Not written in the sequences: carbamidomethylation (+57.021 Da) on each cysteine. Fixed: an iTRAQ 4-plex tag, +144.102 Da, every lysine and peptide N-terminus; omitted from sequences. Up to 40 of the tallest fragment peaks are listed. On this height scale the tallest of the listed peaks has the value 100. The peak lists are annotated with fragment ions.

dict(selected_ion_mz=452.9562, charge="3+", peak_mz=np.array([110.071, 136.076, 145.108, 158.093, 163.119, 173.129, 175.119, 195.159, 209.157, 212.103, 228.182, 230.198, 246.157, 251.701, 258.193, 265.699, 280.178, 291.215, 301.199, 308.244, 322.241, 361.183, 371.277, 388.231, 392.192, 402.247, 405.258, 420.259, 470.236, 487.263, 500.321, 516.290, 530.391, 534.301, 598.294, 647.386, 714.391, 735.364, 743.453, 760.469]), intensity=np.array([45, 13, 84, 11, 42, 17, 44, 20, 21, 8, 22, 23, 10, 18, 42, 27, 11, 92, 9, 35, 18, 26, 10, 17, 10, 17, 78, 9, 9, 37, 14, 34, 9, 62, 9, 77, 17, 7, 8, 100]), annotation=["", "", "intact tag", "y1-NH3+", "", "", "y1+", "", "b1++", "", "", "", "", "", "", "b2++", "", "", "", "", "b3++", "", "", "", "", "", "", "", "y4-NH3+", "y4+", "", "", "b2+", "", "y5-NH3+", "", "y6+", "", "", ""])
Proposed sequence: KLIVQPNTR (confidence 0.99)
Modifications: only the fixed ones; Elemental formula: C55[13C]6H109N17[15N]2O15; Precursor mass error: -1.8 ppm; Protein: Dipeptidyl peptidase 3 (Dpp3, Q99KK7); Taxon: Mus musculus

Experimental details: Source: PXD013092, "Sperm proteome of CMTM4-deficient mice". The sample is from Mus musculus. The sample: material: sperm; itraq mix: Cmtm4 knockout and wild type. Protease used: trypsin. Acquisition was done on Q Exactive.